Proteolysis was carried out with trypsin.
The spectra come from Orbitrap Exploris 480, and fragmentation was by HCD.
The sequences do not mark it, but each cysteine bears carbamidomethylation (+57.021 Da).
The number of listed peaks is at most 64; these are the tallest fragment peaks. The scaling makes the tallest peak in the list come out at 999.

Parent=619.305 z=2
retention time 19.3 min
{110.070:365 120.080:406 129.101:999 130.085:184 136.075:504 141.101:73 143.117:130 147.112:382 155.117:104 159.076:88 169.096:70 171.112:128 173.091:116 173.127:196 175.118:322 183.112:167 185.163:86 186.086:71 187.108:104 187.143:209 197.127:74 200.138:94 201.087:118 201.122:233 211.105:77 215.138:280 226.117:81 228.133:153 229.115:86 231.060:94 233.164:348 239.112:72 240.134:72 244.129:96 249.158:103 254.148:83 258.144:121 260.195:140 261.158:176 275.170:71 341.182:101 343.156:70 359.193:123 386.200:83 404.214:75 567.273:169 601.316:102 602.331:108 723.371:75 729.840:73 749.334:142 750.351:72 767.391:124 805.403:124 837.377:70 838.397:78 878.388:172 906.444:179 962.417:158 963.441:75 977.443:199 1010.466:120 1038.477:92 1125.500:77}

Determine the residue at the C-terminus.
That is lysine (K).

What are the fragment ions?
y1 = 147.112 | y2 = 275.170 | y3 = 404.214 | y4 = 567.273 | y6 = 767.391 | y8 = 1010.466 | b2 = 228.133 | b3 = 343.156 | b8 = 963.441 | y1-H2O = 129.101 | y1-NH3 = 130.085 | y2-NH3 = 258.144 | y3-H2O = 386.200 | y6-NH3 = 750.351 | b2-NH3 = 211.105 | a2 = 200.138 | Y immonium = 136.075

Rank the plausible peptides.
  LNDQSIYEQK	0.99

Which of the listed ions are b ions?
b2, b3 and b8.

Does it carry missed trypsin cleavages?
No missed sites.